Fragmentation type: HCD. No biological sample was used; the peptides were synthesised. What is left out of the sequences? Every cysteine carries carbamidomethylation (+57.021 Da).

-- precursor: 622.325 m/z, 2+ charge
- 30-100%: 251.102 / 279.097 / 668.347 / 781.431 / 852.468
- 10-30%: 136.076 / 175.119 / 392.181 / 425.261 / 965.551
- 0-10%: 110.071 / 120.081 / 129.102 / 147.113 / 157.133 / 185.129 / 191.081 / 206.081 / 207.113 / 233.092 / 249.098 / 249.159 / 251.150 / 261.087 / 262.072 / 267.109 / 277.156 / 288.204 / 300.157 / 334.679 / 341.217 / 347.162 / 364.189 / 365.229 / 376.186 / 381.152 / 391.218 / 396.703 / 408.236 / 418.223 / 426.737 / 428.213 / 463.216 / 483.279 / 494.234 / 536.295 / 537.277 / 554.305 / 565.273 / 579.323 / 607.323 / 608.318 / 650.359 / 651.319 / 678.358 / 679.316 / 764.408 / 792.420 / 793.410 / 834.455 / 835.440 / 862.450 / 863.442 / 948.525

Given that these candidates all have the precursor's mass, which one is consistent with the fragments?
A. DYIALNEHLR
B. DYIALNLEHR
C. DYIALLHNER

Answer: A

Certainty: 0.99
Explained peaks: H immonium at 110.07, Y immonium at 136.08, int IA-CO at 157.13, y1+ at 175.12, int IA at 185.13, int EH-H2O at 249.10, int YI-CO at 249.16, a2+ at 251.10, int HL at 251.15, b2-H2O+ at 261.09, int EH at 267.11, int YI at 277.16, b2+ at 279.10, y2+ at 288.20, y5++ at 334.68, a3+ at 364.19, int NEH at 381.15, y6++ at 391.22, b3+ at 392.18, y3-NH3+ at 408.24, y7-NH3++ at 418.22, y3+ at 425.26, y7++ at 426.74, int ALNE at 428.21, b4+ at 463.22, y8++ at 483.28, int LNEH at 494.23, y4-H2O+ at 536.30, y4-NH3+ at 537.28, y4+ at 554.31, y5-NH3+ at 651.32, y5+ at 668.35, y6-NH3+ at 764.41, y6+ at 781.43, y7-H2O+ at 834.46, y7-NH3+ at 835.44, y7+ at 852.47, y8-NH3+ at 948.53, y8+ at 965.55